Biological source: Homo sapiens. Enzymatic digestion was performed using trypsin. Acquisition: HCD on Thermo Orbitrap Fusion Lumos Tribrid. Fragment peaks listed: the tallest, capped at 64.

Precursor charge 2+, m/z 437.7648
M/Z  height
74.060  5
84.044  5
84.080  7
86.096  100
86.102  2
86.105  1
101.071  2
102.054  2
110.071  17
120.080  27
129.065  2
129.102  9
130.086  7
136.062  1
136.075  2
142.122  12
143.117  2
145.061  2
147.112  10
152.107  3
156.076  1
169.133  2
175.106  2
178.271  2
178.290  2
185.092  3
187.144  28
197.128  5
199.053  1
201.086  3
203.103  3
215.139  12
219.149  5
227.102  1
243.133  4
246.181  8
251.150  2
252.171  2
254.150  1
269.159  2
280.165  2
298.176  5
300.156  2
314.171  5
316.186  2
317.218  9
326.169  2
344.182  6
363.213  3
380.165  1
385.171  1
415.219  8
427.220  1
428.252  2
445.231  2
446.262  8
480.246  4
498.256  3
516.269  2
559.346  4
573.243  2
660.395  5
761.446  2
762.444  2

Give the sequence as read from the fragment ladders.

A precursor at m/z 437.7648 with charge 2+ means a neutral mass of 873.515 Da.

The y series goes from the C-terminus, and its starting value is water plus a proton (19.018):
y1 147.112: +128.094 = K
y2 246.181: +99.069 = V
y3 317.218: +71.037 = A
y4 446.262: +129.044 = E
y5 559.346: +113.084 = L/I
y6 660.395: +101.049 = T
y7 761.446: +101.051 = T
Step from the last y ion to MH+: 113.08 = L/I

Here is the b series, read from the N-terminus and starting from a proton (1.007):
b2 215.139: +214.132 = a gap (could be L/I + T, in either order)
b3 316.186: +101.047 = T

The matching sequence is ITTIEAVK, which has a calculated mass of 873.517 Da. Note that the steps do not separate L from I.

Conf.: 0.99
Peaks accounted for:
* 147.112 = y1
* 246.181 = y2
* 317.218 = y3
* 446.262 = y4
* 559.346 = y5
* 660.395 = y6
* 761.446 = y7
* 215.139 = b2
* 316.186 = b3
* 129.102 = y1-H2O
* 130.086 = y1-NH3
* 428.252 = y4-H2O
* 197.128 = b2-H2O
* 298.176 = b3-H2O
* 187.144 = a2
* 175.106 = int. TT-CO
* 185.092 = int. TT-H2O
* 201.086 = int. EA
* 203.103 = int. TT
* 243.133 = int. IE
* 300.156 = int. EAV
* 314.171 = int. IEA
* 326.169 = int. TIE-H2O
* 344.182 = int. TIE
* 415.219 = int. TIEA
* 445.231 = int. TTIE
* 74.060 = T immonium
* 84.044 = E-H2O immonium
* 84.080 = K-NH3 immonium
* 86.096 = L/I immonium
* 102.054 = E immonium